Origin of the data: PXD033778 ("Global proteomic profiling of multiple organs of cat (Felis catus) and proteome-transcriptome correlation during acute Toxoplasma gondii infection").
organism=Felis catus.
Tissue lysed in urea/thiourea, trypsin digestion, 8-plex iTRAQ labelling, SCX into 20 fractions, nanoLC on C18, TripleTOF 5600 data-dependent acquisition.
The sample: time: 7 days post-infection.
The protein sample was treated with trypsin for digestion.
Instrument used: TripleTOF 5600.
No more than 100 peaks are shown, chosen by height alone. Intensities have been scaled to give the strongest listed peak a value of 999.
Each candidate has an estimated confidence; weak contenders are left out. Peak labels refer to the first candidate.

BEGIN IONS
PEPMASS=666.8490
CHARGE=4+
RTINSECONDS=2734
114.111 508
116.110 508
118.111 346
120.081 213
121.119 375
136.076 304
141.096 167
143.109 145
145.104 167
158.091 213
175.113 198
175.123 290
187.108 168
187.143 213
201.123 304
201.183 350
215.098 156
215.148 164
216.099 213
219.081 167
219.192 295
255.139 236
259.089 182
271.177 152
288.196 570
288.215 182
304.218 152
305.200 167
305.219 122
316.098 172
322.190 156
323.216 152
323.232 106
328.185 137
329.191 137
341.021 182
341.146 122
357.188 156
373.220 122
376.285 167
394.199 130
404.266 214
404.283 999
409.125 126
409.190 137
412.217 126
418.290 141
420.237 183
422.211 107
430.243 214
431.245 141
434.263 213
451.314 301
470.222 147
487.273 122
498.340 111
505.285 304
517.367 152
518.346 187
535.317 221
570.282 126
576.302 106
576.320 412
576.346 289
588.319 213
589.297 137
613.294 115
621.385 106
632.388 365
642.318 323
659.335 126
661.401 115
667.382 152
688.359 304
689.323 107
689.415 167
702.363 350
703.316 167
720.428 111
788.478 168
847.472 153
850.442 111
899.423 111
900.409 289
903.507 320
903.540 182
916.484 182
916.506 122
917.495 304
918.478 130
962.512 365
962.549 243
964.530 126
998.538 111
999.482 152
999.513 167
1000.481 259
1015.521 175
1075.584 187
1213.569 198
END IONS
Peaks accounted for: y1 = 175.123, y3 = 373.220, y4 = 487.273, y5 = 588.319, y6 = 702.363, y8 = 916.484, b1 = 404.283, b2 = 517.367, b3 = 632.388, b5 = 847.472, b6 = 962.512, b7 = 1075.584, y1-NH3 = 158.091, y9-NH3 = 998.538, a1 = 376.285, reporter ion = 114.111, reporter ion = 116.110, reporter ion = 118.111, reporter ion = 121.119
Assignment: [iTRAQ8plex]-VLDSQDLQDMSLVTLNTNTPR
Confidence: secure, 99%
Could also be: none
Modifications: an iTRAQ 8-plex tag on the N-terminus; Mass error: -2.8 ppm; Matched intensity: 27%; Organism: Felis catus; Observed mass: 2663.367 Da